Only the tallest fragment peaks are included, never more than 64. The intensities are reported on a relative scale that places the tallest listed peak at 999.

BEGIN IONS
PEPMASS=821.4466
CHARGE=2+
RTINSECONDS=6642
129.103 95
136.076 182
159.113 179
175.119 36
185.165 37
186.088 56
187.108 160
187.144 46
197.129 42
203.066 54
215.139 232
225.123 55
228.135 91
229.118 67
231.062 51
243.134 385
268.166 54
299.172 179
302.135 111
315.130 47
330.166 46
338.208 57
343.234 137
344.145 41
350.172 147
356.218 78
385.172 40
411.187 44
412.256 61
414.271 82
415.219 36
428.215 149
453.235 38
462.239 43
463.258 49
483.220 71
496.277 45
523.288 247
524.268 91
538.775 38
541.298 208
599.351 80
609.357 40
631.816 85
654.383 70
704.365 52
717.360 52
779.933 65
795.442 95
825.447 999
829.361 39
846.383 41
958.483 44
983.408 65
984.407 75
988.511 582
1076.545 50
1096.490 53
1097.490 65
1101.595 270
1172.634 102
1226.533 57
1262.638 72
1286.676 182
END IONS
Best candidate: ELINALYPEGQAPVK (near certain)
Elemental formula: C75H120N18O23 | Monoisotopic mass: 1640.8774 Da | Precursor neutral mass: 1640.879 Da | Stretches of unproven order: E1-L2, P8-E9, G10-Q11, P13-K15
Peaks accounted for: 825.45 y8 | 988.51 y9 | 243.13 b2 | 1101.60 y10 | 523.29 b5-H2O | 215.14 a2 | 541.30 b5 | 1286.68 y12 | 136.08 imm Y | 299.17 internal INA | 343.23 y3 | 1172.63 y11 | 129.10 y1-H2O | 228.14 internal IN | 524.27 b5-NH3 | 414.27 y4 | 599.35 y6 | 356.22 b3 | 483.22 internal PEGQA | 654.38 b6 | 412.26 internal LINA | 338.21 b3-H2O | 186.09 internal NA | 225.12 b2-H2O | 268.17 internal APV | 315.13 internal EGQ | 197.13 internal PV | 453.24 b4-NH3

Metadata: Species: Homo sapiens. Sample details: strain: K562; material: cytoplasmic fraction; extract: total protein; method: nanoLC-MS/MS Q Exactive Plus, data-dependent. The technique used to fragment the peptides was HCD.